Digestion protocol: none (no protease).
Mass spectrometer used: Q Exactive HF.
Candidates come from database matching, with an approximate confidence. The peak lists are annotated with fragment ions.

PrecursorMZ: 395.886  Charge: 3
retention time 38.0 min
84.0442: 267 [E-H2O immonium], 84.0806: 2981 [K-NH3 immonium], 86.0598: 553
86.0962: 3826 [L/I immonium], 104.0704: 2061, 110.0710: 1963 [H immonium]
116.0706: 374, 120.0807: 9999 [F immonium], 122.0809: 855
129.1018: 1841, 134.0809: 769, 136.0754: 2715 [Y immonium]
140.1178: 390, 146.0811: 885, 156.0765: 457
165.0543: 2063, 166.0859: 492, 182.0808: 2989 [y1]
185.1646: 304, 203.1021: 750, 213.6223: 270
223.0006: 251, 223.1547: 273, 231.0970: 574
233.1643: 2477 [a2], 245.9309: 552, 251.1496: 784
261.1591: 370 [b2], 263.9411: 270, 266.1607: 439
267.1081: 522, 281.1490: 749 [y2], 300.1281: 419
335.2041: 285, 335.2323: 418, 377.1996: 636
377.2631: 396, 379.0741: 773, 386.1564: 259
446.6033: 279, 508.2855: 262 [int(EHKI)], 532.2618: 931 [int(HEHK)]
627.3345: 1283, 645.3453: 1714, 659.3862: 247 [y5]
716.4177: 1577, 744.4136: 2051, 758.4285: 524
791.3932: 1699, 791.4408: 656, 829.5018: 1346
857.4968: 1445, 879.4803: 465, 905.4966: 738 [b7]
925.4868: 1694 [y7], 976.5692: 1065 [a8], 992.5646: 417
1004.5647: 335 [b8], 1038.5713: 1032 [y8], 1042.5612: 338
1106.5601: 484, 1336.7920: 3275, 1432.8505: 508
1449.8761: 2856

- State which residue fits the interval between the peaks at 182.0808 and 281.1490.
  Delta = 99.0682; match: valine (V) (residue mass 99.0684).

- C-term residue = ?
  Y = tyrosine.

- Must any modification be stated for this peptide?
  The answer is no.

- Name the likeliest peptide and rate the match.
  FLHEHKIVY
Confidence in the match: confident

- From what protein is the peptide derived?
  Serine/threonine-protein kinase N1 (PKN1, Q16512, Homo sapiens), residues 730 to 738.

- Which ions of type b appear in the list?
  b2, b7 and b8.

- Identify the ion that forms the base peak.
  m/z 120.0807 corresponds to F immonium, i.e. the immonium ion of phenylalanine.

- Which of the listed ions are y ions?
  y1, y2, y5, y7 and y8.